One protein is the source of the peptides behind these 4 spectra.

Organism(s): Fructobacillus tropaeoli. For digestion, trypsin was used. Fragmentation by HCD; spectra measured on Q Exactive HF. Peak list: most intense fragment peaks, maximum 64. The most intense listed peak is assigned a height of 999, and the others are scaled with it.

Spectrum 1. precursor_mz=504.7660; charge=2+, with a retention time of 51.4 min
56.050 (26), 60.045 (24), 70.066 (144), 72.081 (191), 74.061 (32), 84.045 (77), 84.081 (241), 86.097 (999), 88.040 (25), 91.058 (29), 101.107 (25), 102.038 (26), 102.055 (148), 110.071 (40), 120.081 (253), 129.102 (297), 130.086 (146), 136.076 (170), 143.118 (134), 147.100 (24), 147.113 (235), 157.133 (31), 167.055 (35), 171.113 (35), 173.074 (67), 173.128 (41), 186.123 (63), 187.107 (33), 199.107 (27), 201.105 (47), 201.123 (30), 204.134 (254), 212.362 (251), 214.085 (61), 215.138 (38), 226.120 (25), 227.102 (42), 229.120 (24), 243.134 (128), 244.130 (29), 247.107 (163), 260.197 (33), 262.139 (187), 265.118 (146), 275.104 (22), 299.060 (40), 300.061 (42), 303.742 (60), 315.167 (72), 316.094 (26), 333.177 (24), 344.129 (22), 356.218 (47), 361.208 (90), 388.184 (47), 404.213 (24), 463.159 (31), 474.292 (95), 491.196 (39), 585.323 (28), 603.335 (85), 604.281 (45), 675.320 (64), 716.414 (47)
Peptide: EYLELVDK (99%)
Ions assigned:
72.081	immonium V
84.045	immonium E-H2O
84.081	immonium K-NH3
86.097	immonium L/I
88.040	immonium D
101.107	immonium K
102.055	a1+
129.102	y1-H2O+
130.086	y1-NH3+
136.076	immonium Y
147.113	y1+
215.138	internal LE-CO
243.134	internal LE
244.130	y2-H2O+
262.139	y2+
265.118	a2+
275.104	b2-H2O+
356.218	internal LEL
361.208	y3+
388.184	b3-H2O+
474.292	y4+
585.323	y5-H2O+
603.335	y5+
716.414	y6+

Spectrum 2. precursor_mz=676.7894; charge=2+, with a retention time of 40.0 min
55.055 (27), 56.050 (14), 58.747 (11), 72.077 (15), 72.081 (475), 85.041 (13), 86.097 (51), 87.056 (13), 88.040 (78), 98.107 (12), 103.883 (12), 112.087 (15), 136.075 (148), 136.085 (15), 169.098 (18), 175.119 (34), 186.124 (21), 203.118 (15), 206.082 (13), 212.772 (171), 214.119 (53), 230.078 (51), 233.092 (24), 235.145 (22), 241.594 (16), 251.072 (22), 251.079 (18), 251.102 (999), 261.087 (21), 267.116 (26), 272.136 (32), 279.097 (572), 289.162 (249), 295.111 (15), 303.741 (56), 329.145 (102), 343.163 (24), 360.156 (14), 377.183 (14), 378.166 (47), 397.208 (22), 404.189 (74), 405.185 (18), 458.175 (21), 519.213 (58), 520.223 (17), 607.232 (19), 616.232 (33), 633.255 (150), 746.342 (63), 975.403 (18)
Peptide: DYVNDINDDNR (99%)
Ions assigned:
72.081	immonium V
86.097	immonium L/I
87.056	immonium N
88.040	a1+
112.087	immonium R-NH3
136.075	immonium Y
175.119	y1+
186.124	internal VN-CO
214.119	internal VN
230.078	internal ND
251.102	a2+
261.087	b2-H2O+
272.136	y2-NH3+
279.097	b2+
289.162	y2+
329.145	internal VND
343.163	internal NDI
360.156	b3-H2O+
377.183	internal YVN
378.166	b3+
404.189	y3+
519.213	y4+
607.232	b5+
616.232	y5-NH3+
633.255	y5+
746.342	y6+
975.403	y8+

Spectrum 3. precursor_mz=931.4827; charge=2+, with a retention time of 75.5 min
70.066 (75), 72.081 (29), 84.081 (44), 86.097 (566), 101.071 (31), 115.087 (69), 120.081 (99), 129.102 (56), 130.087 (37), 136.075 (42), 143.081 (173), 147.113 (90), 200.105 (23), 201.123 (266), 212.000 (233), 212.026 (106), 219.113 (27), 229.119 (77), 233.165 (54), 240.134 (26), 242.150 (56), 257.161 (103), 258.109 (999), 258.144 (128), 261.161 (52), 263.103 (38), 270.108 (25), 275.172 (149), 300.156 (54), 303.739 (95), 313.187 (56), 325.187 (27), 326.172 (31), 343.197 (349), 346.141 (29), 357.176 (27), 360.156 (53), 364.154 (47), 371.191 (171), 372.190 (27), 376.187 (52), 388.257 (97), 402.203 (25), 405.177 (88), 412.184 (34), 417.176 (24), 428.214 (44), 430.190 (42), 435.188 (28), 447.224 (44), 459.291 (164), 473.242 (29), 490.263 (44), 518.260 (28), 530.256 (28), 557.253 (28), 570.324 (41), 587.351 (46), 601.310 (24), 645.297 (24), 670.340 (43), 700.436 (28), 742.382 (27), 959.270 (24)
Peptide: AADIFDTAIEDIQAIQK (99%)
Ions assigned:
84.081	immonium K-NH3
86.097	immonium L/I
101.071	immonium Q
115.087	a2+
120.081	immonium F
129.102	y1-H2O+
130.087	y1-NH3+
143.081	b2+
147.113	y1+
201.123	internal DI-CO
229.119	internal DI
233.165	internal IF-CO
242.150	internal IQ
257.161	y2-H2O+
258.109	b3+
258.144	y2-NH3+
261.161	internal IF
263.103	internal FD
275.172	y2+
300.156	internal ADI
313.187	internal IQA
343.197	a4+
357.176	internal DIQ
371.191	b4+
376.187	internal DIF
388.257	y3+
428.214	internal DIQA
435.188	internal FDTA
447.224	internal ADIF
459.291	y4+
490.263	a5+
518.260	b5+
570.324	y5-NH3+
587.351	y5+
700.436	y6+

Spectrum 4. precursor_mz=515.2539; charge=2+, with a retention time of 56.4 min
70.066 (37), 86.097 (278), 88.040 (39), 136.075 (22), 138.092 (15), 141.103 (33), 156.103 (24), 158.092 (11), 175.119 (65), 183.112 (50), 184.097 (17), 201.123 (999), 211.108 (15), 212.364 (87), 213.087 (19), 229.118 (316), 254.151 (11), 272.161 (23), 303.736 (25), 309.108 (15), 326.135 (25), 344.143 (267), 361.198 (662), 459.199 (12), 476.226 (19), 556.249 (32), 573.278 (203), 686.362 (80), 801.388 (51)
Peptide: DLDLPDWR (99%)
Ions assigned:
70.066	immonium P
86.097	immonium L/I
88.040	a1+
158.092	y1-NH3+
175.119	y1+
201.123	a2+
211.108	b2-H2O+
213.087	internal PD
229.118	b2+
326.135	b3-H2O+
344.143	b3+
361.198	y2+
459.199	y3-NH3+
476.226	y3+
556.249	y4-NH3+
573.278	y4+
686.362	y5+
801.388	y6+

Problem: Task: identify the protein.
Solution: Phosphoketolase (FTRO_0080320, A0A3F3H105).

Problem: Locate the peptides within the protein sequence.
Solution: EYLELVDK (8-15), AADIFDTAIEDIQAIQK (253-269), DLDLPDWR (384-391), DYVNDINDDNR (392-402).

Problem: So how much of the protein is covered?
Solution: Sequence coverage is 5% (44 of 817 residues).